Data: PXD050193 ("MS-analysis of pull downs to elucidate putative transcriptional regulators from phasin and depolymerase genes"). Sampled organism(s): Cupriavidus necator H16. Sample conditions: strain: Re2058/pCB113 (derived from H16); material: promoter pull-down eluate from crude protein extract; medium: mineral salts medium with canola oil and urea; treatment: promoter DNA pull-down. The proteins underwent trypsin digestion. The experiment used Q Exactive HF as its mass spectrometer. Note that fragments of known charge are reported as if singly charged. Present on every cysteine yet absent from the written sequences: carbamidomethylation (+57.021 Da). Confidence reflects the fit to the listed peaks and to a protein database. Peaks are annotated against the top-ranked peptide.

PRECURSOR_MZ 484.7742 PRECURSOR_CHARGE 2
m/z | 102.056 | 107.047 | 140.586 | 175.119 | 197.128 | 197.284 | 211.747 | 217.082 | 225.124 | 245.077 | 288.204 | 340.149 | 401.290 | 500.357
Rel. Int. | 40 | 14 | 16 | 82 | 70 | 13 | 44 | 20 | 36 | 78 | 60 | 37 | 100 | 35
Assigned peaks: y1 (175.119); y2 (288.204); y3 (401.290); y4 (500.357); b2 (225.124); b3 (340.149); a2 (197.128); internal DE-CO (217.082); internal DE (245.077); immonium E (102.056)
Possible identities: {"[Gln->pyro-Glu]-QLDEVILR": "99%"}
Chemical formula: C43H73N11O14; Error: +0.0 ppm; Bonds covered: 6 of 7; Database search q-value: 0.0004; Organism: Cupriavidus necator; Measured neutral mass: 967.534 Da; Order taken from the database: Q1-L2